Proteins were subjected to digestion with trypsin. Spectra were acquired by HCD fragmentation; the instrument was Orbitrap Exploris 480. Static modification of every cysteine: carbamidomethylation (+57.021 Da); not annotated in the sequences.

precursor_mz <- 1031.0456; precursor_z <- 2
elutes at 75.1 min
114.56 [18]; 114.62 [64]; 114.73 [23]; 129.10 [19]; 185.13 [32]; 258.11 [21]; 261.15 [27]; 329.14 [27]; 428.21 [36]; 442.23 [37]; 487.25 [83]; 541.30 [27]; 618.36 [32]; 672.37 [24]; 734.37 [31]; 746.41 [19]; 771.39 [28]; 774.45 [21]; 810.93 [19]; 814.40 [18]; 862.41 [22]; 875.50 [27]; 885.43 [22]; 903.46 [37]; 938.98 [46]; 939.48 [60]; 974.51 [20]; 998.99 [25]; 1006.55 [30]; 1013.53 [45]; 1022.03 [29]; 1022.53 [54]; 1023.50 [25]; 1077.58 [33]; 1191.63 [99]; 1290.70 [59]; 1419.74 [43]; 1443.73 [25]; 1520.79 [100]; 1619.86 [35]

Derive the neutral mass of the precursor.
Mass (neutral) 2060.077 Da, computed as (m/z − 1.00728) × 2.

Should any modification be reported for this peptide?
No, none to report.

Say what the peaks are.
261.15,y2+
618.36,y5+
875.50,y7+
1006.55,y8+
1077.58,y9+
1191.63,y10+
1290.70,y11+
1419.74,y12+
1520.79,y13+
1619.86,y14+
903.46,y16++
938.98,y17++
185.13,b2+
442.23,b5+
541.30,b6+
771.39,b8+
1443.73,b14+
129.10,y1-H2O+
1022.03,precursor-H2O++
1022.53,precursor-NH3++
258.11,int AGE
329.14,int AAGE
939.48,y17++ M+1

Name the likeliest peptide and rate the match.
IAAGEVTEVNAMTRPFLNK
Confidence in the match: secure

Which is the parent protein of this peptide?
Dipeptidyl-peptidase (BILFYP9_01283, A0A6N2SXG8, Bacteroides intestinalis), residues 141 to 159; it is shared, with other genes numbering 6.

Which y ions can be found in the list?
y2, y5, y7, y8, y9, y10, y11, y12, y13, y14, y16 and y17.